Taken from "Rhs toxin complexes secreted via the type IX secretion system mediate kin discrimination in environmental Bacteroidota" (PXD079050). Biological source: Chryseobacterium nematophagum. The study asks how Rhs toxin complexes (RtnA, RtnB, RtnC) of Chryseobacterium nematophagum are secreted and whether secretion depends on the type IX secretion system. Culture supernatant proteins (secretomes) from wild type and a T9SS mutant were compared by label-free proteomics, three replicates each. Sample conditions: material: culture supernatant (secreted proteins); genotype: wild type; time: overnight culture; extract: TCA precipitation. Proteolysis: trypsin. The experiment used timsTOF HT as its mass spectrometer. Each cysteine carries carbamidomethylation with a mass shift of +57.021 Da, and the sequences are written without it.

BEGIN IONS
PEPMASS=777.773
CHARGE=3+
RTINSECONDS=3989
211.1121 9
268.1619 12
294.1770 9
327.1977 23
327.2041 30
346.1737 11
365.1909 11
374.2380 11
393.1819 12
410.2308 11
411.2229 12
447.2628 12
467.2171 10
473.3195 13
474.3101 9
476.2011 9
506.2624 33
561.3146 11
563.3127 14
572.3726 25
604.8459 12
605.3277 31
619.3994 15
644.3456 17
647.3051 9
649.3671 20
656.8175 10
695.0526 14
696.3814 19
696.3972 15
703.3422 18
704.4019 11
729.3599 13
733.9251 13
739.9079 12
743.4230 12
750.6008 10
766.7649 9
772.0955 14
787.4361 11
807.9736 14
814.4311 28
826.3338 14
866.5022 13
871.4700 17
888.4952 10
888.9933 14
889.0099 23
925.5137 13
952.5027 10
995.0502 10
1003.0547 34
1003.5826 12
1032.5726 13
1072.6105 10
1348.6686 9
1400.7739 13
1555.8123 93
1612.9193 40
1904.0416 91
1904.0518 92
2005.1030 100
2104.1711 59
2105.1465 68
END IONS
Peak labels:
327.20 → b3
374.24 → y3
411.22 → b4-17
447.26 → int(AYLV)
572.37 → y5
772.10 → p-17^3+
871.47 → b17-18^2+
888.50 → y16^2+
888.99 → y16^2+ isotope
1003.05 → y19^2+
1072.61 → y10
1400.77 → y13
1612.92 → y15
1904.05 → y18
2005.10 → y19
2104.17 → y20
Potential peptides:
#1 NLVTGAYLVNITDEAGKVVLNK	fairly high
Modified residues: none; Molecular formula: C104H175N27O33; Matched intensity: 36%; Bonds covered: 9 of 21; Taxon: Chryseobacterium nematophagum; Observed mass: 2330.297 Da; Stretches of unproven order: N1-L2, G5-A6, L8-V9, N10-T12, D13-K17, L20-K22